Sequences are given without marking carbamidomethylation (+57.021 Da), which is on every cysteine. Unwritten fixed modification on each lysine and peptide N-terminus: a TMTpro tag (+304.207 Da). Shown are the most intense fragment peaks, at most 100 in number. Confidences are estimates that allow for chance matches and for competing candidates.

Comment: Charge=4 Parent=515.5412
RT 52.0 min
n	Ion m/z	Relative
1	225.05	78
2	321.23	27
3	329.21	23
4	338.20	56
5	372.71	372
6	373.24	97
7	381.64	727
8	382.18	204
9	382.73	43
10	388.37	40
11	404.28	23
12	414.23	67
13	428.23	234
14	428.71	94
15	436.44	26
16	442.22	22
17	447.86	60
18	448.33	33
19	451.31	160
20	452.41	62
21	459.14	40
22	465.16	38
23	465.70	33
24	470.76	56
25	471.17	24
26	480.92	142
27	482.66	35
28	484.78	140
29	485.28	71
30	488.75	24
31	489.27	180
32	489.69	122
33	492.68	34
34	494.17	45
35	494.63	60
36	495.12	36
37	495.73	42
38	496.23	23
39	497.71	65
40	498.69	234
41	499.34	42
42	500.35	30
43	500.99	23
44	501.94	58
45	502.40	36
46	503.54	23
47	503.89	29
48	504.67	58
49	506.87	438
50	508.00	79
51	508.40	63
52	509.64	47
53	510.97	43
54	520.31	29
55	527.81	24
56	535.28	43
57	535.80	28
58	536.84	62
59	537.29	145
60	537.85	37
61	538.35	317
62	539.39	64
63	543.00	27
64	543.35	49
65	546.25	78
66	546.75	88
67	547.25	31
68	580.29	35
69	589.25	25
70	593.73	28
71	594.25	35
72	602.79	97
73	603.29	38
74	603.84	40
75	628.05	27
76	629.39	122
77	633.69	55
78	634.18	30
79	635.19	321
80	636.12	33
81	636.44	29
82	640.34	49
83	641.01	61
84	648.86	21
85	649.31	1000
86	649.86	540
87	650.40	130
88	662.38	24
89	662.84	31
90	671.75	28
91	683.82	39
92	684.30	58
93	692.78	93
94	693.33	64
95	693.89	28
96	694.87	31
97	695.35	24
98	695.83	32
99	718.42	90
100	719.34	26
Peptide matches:
- VGQEHLTLDSHSK | 99%
Calculated monoisotopic mass: 2058.1355 Da
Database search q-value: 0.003
Taxon: Streptomyces formicae
Neutral mass: 2058.136 Da
Order taken from the database: G2-E4, T7-D9
What each peak is: y4^2 = 381.64 | b1 = 404.28 | b5^2 = 428.23 | y1 = 451.31 | y1 M+1 = 452.41 | b6^2 = 484.78 | b12^3 or y7-H2O^2 = 537.29 | y2 = 538.35 | y2 M+1 = 539.39 | y7^2 or y12-H2O^3 = 546.75 | y8^2 = 602.79 | b9^2 = 649.31 | b10^2 = 692.78 | b4 = 718.42 | b4 M+1 = 719.34

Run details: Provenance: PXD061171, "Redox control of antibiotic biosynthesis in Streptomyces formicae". The sample originates from Streptomyces formicae. The sample: material: whole-cell biomass; medium: SFM agar; time: 5 days growth. Proteins were subjected to digestion with trypsin. How were the spectra acquired? On Orbitrap Eclipse, using CID. Fragment masses are of low resolution, good to about 0.5 m/z.